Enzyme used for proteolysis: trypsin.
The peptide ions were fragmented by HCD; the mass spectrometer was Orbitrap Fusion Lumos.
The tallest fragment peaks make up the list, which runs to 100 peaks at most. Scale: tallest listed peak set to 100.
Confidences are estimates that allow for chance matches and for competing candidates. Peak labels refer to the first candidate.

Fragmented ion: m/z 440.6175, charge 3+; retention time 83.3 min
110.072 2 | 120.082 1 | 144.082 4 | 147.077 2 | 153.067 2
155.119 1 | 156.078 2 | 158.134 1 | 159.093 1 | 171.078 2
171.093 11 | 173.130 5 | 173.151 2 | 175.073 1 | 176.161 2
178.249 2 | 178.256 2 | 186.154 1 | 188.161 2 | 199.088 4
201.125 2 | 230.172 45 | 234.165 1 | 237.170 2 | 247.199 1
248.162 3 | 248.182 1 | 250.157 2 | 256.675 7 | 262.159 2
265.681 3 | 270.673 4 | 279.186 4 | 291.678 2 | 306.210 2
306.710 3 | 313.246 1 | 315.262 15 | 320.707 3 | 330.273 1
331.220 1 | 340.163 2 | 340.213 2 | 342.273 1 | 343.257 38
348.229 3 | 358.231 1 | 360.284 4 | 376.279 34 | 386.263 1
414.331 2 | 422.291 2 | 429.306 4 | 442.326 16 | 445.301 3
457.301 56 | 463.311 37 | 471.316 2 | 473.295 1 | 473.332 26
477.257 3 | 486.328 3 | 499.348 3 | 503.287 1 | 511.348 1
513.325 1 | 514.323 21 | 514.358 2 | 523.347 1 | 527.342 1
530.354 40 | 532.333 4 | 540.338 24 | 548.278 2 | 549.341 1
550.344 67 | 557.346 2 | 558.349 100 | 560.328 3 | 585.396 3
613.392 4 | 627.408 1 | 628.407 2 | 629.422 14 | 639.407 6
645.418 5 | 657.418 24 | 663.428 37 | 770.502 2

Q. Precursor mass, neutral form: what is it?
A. Result 1318.831 Da; calc: (m/z − 1.00728) × 3.

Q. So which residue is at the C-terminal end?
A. The residue is lysine (K).

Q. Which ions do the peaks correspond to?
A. [(147.08, "int SS-CO"), (173.13, "int TV-CO"), (175.07, "int SS"), (201.13, "int TV"), (230.17, "tag ion"), (315.26, "a1"), (343.26, "b1"), (376.28, "y1"), (429.31, "a2"), (445.30, "y2-H2O"), (457.30, "b2"), (463.31, "y2"), (530.35, "a3"), (532.33, "y3-H2O"), (540.34, "b3-H2O"), (550.34, "y3"), (558.35, "b3"), (629.42, "a4"), (639.41, "b4-H2O"), (645.42, "y4-H2O"), (657.42, "b4"), (663.43, "y4"), (770.50, "b5")]

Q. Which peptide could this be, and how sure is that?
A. [+229.1629]-INTVLSSK[+229.1629] 99%

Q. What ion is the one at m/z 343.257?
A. You are looking at b1 at m/z 343.257, which corresponds to the first residue (I), charge 1+.

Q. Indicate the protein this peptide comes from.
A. Flagellar protein FliL (Dhaf_4144, B8FTR0), residues 95 to 102.

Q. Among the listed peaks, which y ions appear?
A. y1, y2, y3 and y4.